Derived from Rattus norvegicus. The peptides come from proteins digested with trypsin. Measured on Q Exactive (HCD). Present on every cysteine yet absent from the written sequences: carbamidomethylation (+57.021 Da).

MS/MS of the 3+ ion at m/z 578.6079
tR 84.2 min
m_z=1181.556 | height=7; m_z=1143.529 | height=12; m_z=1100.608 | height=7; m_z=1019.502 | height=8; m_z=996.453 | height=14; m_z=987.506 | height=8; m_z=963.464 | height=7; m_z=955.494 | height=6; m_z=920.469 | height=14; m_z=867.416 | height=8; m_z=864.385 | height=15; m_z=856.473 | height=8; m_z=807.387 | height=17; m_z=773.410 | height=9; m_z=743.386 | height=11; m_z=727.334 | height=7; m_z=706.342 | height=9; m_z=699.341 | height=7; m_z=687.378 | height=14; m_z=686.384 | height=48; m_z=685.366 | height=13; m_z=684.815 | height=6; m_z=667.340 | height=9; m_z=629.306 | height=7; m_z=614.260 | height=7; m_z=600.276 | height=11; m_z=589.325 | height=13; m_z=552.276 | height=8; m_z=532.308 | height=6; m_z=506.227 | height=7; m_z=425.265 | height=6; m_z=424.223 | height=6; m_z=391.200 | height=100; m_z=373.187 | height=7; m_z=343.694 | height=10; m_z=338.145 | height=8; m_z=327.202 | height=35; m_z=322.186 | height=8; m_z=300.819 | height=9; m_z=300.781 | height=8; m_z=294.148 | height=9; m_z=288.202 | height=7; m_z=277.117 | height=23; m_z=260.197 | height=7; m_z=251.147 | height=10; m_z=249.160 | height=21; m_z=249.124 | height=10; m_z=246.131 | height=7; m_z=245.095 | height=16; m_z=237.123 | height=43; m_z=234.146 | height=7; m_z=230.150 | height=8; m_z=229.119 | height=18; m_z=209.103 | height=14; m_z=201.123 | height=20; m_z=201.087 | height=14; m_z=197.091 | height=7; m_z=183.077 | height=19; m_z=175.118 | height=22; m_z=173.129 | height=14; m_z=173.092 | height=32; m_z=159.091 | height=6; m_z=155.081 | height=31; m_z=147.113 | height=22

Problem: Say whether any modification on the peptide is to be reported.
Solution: Yes, as follows: oxidation on M14.

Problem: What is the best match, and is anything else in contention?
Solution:
- EAFEEAHLTSLDPM[Oxidation]K [99%]

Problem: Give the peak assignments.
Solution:
m/z 147.113: y1
m/z 173.092: a2
m/z 183.077: b2-18
m/z 201.087: b2
m/z 230.150: y2-64
m/z 277.117: y2-17
m/z 294.148: y2
m/z 322.186: internal-AHL
m/z 327.202: y3-64
m/z 338.145: internal-EAH
m/z 373.187: y3-18
m/z 391.200: y3
m/z 506.227: y4
m/z 629.306: y11^2
m/z 706.342: y6
m/z 743.386: y7-64
m/z 807.387: y7
m/z 856.473: y8-64
m/z 920.469: y8
Probable second peptide in the scan: TYFSHIDVSPGSAQVK (3+, m/z 579.29): y5 532.308, y6 589.325, y7 686.384, y8 773.410, b7 864.385, y10 987.506